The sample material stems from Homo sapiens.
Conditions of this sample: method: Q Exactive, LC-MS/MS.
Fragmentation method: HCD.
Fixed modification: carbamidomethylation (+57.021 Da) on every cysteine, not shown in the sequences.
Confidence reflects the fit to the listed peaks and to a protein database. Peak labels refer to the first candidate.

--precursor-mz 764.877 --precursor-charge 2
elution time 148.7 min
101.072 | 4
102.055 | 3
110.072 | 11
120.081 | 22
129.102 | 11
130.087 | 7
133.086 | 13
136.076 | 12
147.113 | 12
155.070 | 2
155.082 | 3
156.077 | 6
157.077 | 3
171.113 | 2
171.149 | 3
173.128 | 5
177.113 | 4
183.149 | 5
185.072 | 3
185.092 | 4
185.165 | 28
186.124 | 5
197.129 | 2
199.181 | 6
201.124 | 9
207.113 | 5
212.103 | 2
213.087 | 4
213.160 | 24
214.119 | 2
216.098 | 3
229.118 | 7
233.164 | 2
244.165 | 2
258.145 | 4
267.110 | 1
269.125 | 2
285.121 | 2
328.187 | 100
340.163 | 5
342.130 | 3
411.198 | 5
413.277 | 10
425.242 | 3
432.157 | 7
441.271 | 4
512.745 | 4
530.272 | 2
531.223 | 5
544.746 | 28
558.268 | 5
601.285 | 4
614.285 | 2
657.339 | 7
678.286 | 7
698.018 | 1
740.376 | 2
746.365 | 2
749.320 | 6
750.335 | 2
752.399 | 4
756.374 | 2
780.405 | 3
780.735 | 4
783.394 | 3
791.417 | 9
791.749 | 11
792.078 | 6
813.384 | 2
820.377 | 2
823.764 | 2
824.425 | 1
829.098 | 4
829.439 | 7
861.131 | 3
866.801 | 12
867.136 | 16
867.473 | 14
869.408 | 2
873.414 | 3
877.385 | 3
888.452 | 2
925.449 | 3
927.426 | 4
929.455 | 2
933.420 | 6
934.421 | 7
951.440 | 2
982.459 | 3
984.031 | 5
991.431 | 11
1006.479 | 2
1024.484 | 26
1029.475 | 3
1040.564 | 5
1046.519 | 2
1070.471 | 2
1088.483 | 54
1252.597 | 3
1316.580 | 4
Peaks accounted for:
m/z 156.077: y1
m/z 285.121: y2
m/z 432.157: y3
m/z 531.223: y4
m/z 678.286: y5
m/z 749.320: y6
m/z 820.377: y7
m/z 877.385: y8
m/z 934.421: y9
m/z 991.431: y10
m/z 1088.483: y11
m/z 544.746: y11(2+)
m/z 601.285: y12(2+)
m/z 1316.580: y13
m/z 213.160: b2
m/z 328.187: b3
m/z 441.271: b4
m/z 267.110: y2-H2O
m/z 813.384: y8-CH4SO
m/z 1024.484: y11-CH4SO
m/z 1070.471: y11-H2O
m/z 512.745: y11-CH4SO(2+)
m/z 1252.597: y13-CH4SO
m/z 185.165: a2
m/z 413.277: a4
m/z 756.374: parent-NH3(2+)
m/z 155.082: int. PG
m/z 201.124: int. ID-CO
m/z 212.103: int. PGG
m/z 229.118: int. ID
m/z 269.125: int. PGGG
m/z 340.163: int. PGGGA
m/z 411.198: int. PGGGAA
m/z 102.055: imm(E)
m/z 110.072: imm(H)
m/z 120.081: imm(F)
Call: VIDLPGGGAAFVM(ox)EH (prob. 0.99)
Monoisotopic mass: 1527.7392 Da; Source protein: Fructosamine-3-kinase (FN3K, Q9H479); Location: 76-90; Taxon: Homo sapiens; Order not fixed by the main ion series: V1-I2